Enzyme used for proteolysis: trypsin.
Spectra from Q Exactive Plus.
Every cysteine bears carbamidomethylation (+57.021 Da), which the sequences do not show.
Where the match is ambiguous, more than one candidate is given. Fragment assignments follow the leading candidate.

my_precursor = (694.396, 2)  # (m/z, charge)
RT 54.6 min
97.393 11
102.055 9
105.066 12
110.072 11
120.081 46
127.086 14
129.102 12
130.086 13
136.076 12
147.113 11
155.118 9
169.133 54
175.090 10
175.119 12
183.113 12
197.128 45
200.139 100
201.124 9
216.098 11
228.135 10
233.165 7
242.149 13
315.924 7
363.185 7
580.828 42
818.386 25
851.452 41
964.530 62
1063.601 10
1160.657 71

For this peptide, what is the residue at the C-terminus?
K (lysine).

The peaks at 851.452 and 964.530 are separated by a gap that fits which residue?
With a residue mass of 113.084, leucine or isoleucine (L/I) matches the gap of 113.078.

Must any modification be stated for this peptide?
No, none to report.

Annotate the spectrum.
147.11 [y1] | 363.19 [y3] | 851.45 [y7] | 964.53 [y8] | 1063.60 [y9] | 1160.66 [y10] | 580.83 [y10^2+] | 228.14 [b2] | 129.10 [y1-H2O] | 130.09 [y1-NH3] | 200.14 [a2] | 169.13 [int PV-CO] | 183.11 [int IS-H2O] | 197.13 [int PV] | 201.12 [int IS] | 102.06 [immonium E] | 120.08 [immonium F]

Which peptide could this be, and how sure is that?
NLPVLFEVISEK
Reliability: 0.99
Competing matches: none in contention

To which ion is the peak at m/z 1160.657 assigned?
m/z 1160.657 is labelled y10, which refers to the last 10 residues (PVLFEVISEK), charge 1+.

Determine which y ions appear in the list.
y1, y3, y7, y8, y9 and y10.

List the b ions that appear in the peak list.
b2.